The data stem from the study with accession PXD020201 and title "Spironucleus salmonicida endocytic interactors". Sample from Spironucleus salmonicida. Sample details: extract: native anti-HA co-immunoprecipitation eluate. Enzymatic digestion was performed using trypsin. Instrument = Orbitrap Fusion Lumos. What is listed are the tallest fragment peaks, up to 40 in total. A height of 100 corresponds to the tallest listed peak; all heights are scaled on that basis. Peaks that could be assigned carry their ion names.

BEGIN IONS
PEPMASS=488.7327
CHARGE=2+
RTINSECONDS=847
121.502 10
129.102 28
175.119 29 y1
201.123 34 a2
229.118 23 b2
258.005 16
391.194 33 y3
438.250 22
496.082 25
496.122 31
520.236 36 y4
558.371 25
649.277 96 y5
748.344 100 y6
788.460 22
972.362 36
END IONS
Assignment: EVVEETDR, 99%
Modifications: none
Elemental formula: C39H65N11O18
Explained intensity: 62%
Protein's organism: Spironucleus salmonicida
Neutral mass: 975.451 Da
Residues whose order the peaks leave open: E1-V2, T6-D7